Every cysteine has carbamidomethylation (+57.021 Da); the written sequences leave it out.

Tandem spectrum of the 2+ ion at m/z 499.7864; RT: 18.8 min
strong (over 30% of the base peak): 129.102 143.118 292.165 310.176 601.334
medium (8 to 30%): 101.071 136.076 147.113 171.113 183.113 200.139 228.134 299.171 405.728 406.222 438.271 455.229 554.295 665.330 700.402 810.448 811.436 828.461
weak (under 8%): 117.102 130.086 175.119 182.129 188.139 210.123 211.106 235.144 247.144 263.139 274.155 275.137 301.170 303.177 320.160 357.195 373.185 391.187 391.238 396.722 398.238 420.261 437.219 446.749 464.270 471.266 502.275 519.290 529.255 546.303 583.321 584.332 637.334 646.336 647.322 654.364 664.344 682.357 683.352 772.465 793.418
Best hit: AVQVYKYK (prob. 0.99)
Precursor error: -1.4 ppm; Intensity explained: 78%; Bond coverage: 7 of 7; Neutral mass: 997.558 Da; Stretches of unproven order: none
Ions assigned:
101.071 → immonium Q
129.102 → y_1-H2O
130.086 → y_1-NH3
136.076 → immonium Y
143.118 → a_2
147.113 → y_1
171.113 → b_2
200.139 → int(VQ-CO)
228.134 → int(VQ)
235.144 → int(VY-CO)
263.139 → int(VY)
292.165 → y_2-H2O
299.171 → b_3
301.170 → y_4^2
310.176 → y_2
398.238 → b_4
406.222 → y_6-NH3^2
420.261 → y_3-H2O
438.271 → y_3
455.229 → int(YKY)
464.270 → y_7^2
519.290 → int(QVYK)
554.295 → int(VYKY)
583.321 → y_4-H2O
601.334 → y_4
700.402 → y_5
811.436 → y_6-NH3
828.461 → y_6

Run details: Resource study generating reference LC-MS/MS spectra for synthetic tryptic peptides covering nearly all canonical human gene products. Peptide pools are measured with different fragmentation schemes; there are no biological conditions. Recorded for this sample: run type: standard. Peptides were fragmented with HCD. The peptides are synthetic standards.